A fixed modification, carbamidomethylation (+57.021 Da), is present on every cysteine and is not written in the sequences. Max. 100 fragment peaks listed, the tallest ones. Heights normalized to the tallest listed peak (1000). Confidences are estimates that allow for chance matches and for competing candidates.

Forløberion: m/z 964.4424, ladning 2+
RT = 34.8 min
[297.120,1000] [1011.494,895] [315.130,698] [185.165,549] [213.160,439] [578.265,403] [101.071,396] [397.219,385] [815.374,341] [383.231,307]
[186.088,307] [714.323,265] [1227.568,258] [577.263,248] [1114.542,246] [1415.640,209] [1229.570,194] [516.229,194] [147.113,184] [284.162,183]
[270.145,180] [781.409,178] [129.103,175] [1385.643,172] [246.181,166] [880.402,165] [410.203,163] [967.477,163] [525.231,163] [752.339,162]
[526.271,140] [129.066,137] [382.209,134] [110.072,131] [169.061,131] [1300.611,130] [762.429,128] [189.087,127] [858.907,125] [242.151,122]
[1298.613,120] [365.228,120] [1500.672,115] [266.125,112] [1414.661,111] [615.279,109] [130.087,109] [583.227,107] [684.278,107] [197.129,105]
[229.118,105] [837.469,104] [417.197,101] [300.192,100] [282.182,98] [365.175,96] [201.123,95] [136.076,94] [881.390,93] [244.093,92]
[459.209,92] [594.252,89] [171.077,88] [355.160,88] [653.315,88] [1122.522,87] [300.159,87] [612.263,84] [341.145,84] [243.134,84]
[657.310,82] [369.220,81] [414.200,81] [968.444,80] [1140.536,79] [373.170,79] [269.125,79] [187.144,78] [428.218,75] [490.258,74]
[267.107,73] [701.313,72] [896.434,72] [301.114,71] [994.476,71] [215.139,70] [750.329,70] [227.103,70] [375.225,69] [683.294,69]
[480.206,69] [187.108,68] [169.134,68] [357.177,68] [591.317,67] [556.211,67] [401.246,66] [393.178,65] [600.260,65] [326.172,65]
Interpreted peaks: {"397.219": "y3 +HQL", "526.271": "y4 +E", "657.310": "y5 +M", "714.323": "y6 +G", "815.374": "y7 +T", "1011.494": "y9 +PV", "1140.536": "y10 +E", "1227.568": "y11 +S", "1298.613": "y12 +A", "1385.643": "y13 +S", "1500.672": "y14 +D", "315.130": "b3 +EGQ", "428.218": "b4 +L", "701.313": "b7 +DSA", "242.151": "y2-H2O", "243.134": "y2-NH3", "896.434": "y8-H2O", "994.476": "y9-NH3", "1122.522": "y10-H2O", "169.061": "b2-H2O", "297.120": "b3-H2O", "410.203": "b4-H2O", "525.231": "b5-H2O", "612.263": "b6-H2O", "683.294": "b7-H2O", "684.278": "b7-NH3", "326.172": "int. EPV", "357.177": "int. QLD", "414.200": "int. GQLD", "615.279": "int. PVTGME", "101.071": "immonium Q", "110.072": "immonium H"}
Suggested sequence: EGQLDSASEPVTGMEHQL
How sure: secure
Mods: none | Molecular formula: C79H126N22O32S | Monoisotopic mass: 1926.8629 Da | Mass error: +3.8 ppm | Intensity explained: 42% | Bonds covered: 12 of 17 | From protein: Elongator complex protein 1 (IKI3, Q06706) | Residues: 291-308 | Observed mass: 1926.870 Da | Residues the ladder does not order: E1-Q3, P10-V11, H16-L18

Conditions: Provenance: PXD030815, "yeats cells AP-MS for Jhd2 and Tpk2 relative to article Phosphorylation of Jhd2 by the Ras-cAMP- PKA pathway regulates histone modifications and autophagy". The sample analysed here came from Saccharomyces cerevisiae. The enzyme used for digestion was trypsin. Peptides were fragmented with HCD and the spectra were recorded on Q Exactive HF.